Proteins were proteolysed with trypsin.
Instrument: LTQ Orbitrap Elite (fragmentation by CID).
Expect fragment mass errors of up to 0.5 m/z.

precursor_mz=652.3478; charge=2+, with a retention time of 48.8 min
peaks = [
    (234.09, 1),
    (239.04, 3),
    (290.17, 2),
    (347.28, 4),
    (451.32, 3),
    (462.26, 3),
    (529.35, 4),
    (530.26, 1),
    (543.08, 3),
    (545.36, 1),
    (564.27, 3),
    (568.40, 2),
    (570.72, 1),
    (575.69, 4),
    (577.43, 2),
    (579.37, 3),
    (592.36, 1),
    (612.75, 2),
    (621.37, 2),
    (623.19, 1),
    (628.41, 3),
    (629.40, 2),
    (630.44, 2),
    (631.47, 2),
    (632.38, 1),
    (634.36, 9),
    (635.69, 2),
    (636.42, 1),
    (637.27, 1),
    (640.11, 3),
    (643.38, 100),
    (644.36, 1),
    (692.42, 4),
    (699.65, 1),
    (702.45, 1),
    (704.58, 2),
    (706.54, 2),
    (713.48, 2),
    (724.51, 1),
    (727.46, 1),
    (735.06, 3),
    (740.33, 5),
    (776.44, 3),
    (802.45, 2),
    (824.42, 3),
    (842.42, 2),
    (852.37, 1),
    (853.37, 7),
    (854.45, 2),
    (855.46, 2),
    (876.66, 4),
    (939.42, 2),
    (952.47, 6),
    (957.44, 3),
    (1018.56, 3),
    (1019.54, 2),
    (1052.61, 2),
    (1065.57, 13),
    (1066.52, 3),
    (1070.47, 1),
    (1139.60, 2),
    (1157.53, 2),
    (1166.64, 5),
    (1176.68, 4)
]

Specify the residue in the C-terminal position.
That is lysine (K).

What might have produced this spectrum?
HTLVIYDDLSK (99%)

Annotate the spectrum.
239.04 -> b2, 347.28 -> y3, 451.32 -> b4, 462.26 -> y4, 564.27 -> b5, 643.38 -> prec-18(2+), 740.33 -> y6, 824.42 -> b7-18, 842.42 -> b7, 853.37 -> y7, 854.45 -> y7 iso1, 939.42 -> b8-18, 952.47 -> y8, 957.44 -> b8, 1052.61 -> b9-18, 1065.57 -> y9, 1066.52 -> y9 iso1, 1166.64 -> y10

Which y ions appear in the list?
y3, y4, y6, y7, y8, y9 and y10.

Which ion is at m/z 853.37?
The peak at m/z 853.37 is the ion y7, which here means the last 7 residues (IYDDLSK), charge 1+.